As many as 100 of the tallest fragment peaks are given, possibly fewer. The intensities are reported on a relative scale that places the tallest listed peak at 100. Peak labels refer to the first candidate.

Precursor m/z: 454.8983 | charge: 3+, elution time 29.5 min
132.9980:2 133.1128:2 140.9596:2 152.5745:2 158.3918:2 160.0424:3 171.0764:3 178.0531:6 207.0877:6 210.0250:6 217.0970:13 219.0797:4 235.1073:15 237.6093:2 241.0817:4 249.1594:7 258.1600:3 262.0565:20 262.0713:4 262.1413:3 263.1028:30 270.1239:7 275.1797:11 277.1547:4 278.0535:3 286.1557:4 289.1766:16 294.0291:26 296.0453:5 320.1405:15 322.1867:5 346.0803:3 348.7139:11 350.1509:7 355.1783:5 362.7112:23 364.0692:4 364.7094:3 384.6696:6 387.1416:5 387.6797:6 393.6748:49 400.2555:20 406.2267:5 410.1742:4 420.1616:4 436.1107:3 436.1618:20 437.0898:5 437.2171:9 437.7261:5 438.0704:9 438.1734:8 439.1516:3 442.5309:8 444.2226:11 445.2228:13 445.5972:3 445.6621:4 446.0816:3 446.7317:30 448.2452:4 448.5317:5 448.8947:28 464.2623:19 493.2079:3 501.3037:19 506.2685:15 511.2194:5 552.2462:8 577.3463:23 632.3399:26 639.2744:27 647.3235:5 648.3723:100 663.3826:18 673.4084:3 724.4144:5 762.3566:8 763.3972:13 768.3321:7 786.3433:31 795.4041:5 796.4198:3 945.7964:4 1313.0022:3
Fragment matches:
322.19: y2
437.22: y3
552.25: y4
639.27: y5
320.14: y5(2+)
786.34: y6
393.67: y6(2+)
464.26: b4
577.35: b5
289.18: b5(2+)
724.41: b6
362.71: b6(2+)
406.23: b7(2+)
768.33: y6-H2O
384.67: y6-H2O(2+)
448.89: precursor-H2O(3+)
Candidate: LHNVIFSDDFR
How sure: confident, 99%
Molecular formula: C62H91N17O18 | Precursor mass error: +0.2 ppm | Explained intensity: 30% | Protein match: 4,4'-diapophytoene desaturase (4,4'-diaponeurosporene-forming) (crtN, Q99R76) | Residues: 326-336 | Taxon: Staphylococcus aureus | Neutral mass: 1361.673 Da | Order not shown by the fragments: L1-V4, F10-R11

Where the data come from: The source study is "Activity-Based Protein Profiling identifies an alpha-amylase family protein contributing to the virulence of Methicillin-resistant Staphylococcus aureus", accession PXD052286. This sample is of Staphylococcus aureus origin. Activity-based protein profiling was used to find active retaining glycosidases in methicillin-resistant Staphylococcus aureus as possible drug targets. Live USA300 JE2 cells were labelled with a cocktail of three biotinylated glycosidase probes or with DMSO vehicle, in three biological replicates, and the probe-bound proteins were enriched on streptavidin and identified by LC-MS/MS. Candidate enzymes were then tested by CRISPRi silencing for growth, biofilm formation and virulence. Conditions of this sample: strain: USA300 JE2; material: cells; medium: tryptic soy agar with 100 mM MgCl2; time: 24 h growth; extract: streptavidin enrichment of probe-labelled proteins. The proteins were cleaved with trypsin. Fragment spectra were generated by CID and measured on LTQ Orbitrap.